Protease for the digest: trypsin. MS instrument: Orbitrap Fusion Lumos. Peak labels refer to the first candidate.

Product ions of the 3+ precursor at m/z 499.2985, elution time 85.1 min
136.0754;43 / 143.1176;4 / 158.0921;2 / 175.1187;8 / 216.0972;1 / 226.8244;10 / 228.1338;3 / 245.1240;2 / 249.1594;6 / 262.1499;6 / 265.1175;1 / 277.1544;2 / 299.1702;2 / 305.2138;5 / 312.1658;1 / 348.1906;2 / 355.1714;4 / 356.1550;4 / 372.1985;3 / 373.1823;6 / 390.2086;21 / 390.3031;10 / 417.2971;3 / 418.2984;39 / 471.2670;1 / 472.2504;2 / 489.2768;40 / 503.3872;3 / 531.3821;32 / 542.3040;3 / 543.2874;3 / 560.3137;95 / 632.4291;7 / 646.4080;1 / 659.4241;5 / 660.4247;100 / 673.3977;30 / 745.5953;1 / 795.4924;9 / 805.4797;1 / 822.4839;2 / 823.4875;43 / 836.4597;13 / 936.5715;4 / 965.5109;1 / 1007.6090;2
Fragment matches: 136.08 = imm. Y; 158.09 = y1-17; 175.12 = y1; 216.10 = int(QS); 228.13 = int(VQ); 245.12 = y2-17; 249.16 = int(YL-28); 262.15 = y2; 277.15 = int(YL); 299.17 = int(AVQ); 305.21 = cleaved tag; 348.19 = int(YLA); 372.20 = y3-18; 373.18 = y3-17; 390.21 = y3; 390.30 = a1; 418.30 = b1; 471.27 = y4-18; 472.25 = y4-17; 489.28 = y4; 503.39 = a2; 531.38 = b2; 542.30 = y5-18; 543.29 = y5-17; 560.31 = y5; 632.43 = a3; 660.42 = b3; 673.40 = y6; 795.49 = a4; 805.48 = b4-18; 823.49 = b4; 836.46 = y7; 936.57 = b5; 965.51 = y8; 1007.61 = b6
Peptide: (tmtpro)-ILEYLAVQSR
Confidence: secure
Modified residues: a TMTpro tag on the N-terminus; Molecular formula: C62[13C]7H115N15[15N]2O19; Calculated monoisotopic mass: 1494.8731 Da; Error: +0.4 ppm; Matched intensity: 94%; Bonds covered: 9 of 9; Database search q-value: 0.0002; Stretches of unproven order: none